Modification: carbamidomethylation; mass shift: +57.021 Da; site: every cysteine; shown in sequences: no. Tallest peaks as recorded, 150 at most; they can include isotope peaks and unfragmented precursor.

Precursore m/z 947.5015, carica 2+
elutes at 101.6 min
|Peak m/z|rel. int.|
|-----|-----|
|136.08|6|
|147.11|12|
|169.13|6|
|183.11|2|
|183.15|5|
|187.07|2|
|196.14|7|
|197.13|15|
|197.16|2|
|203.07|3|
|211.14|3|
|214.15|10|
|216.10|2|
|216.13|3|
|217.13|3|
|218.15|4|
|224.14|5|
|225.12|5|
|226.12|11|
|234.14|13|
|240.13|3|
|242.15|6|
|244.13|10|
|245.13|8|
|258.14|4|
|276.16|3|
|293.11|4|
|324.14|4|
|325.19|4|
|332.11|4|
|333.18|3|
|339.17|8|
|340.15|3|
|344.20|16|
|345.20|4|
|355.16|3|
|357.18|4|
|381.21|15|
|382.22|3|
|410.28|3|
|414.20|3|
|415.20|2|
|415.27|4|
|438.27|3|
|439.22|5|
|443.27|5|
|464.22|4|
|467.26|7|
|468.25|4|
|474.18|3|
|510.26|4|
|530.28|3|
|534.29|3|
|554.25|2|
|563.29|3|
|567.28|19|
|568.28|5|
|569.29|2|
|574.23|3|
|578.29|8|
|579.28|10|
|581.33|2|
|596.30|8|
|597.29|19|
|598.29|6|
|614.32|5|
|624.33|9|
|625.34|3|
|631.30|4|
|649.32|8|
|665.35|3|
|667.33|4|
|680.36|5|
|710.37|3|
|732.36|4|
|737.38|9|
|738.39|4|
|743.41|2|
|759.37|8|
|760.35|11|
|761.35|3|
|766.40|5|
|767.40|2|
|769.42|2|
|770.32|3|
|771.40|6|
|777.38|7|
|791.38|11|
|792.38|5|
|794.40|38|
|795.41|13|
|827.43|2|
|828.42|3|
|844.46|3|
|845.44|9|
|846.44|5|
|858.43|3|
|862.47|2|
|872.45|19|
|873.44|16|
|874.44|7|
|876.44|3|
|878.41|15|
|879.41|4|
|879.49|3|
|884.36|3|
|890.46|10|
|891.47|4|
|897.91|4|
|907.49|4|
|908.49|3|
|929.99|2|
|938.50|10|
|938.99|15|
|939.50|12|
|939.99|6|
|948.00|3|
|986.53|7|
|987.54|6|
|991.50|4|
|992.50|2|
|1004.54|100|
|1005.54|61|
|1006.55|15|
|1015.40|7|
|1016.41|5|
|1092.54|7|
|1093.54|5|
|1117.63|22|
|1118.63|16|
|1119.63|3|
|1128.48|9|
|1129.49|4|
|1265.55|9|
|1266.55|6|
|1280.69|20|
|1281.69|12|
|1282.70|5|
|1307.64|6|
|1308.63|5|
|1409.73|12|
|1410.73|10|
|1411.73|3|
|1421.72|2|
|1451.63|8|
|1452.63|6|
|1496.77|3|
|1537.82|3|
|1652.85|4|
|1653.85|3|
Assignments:
mz,ion
136.08,immonium Y
147.11,y1
183.15,int. LP-CO
187.07,int. GE
211.14,int. LP
214.15,a2
216.13,y2-H2O
224.14,b2-H2O
225.12,b2-NH3
234.14,y2
240.13,int. KE-H2O
242.15,b2
244.13,int. DK
258.14,int. KE
293.11,int. EY
325.19,int. PIGG
339.17,b3-H2O
340.15,b3-NH3
357.18,b3
381.21,y3
382.22,y3 iso1
438.27,int. PIGGL
467.26,b4-H2O
468.25,b4-NH3
510.26,y4
534.29,int. KEYL
567.28,y5
568.28,y5 iso1
596.30,b5-H2O
597.29,b5-NH3
598.29,b5-NH3 iso1
614.32,b5
680.36,y6
737.38,y7
759.37,b6-H2O
760.35,b6-NH3
761.35,b6-NH3 iso1
769.42,y14²⁺
777.38,b6
794.40,y8
795.41,y8 iso1
862.47,a7
872.45,b7-H2O
873.44,b7-NH3
874.44,b7-NH3 iso1
890.46,b7
891.47,b7 iso1
907.49,y9
908.49,y9 iso1
938.50,precursor-H2O²⁺
938.99,precursor-NH3²⁺
939.50,precursor-NH3²⁺ iso1
939.99,precursor-NH3²⁺ iso2
986.53,y10-H2O
987.54,y10-H2O iso1
1004.54,y10
1005.54,y10 iso1
1006.55,y10 iso2
1117.63,y11
1118.63,y11 iso1
1119.63,y11 iso2
1280.69,y12
1281.69,y12 iso1
1282.70,y12 iso2
1409.73,y13
1410.73,y13 iso1
1411.73,y13 iso2
1496.77,b14-NH3
1537.82,y14
1652.85,y15
1653.85,y15 iso1
Best candidate: QLDKEYLPIGGLGEFSK
Posterior probability: 99%
Calculated mass: 1892.9884 Da
Mass error: +0.0 ppm
Protein: Aspartate aminotransferase (LOC127351628, A0A8C4EX40)
Observed mass: 1892.988 Da
Probable co-eluting peptide: AASDELSQTISPMVMDAK [z=2] - y2 218.15, y3 333.18, y4 464.22, b5 474.18, y5 563.29, y7 791.38, y8 878.41, y9 991.50, y10 1092.54, y12 1307.64

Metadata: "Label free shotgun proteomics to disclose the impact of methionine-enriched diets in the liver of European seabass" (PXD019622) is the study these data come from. The sample was taken from Dicentrarchus labrax. Sample conditions: material: liver; time: 85 days of feeding. The sample was digested using trypsin. Acquired on Q Exactive.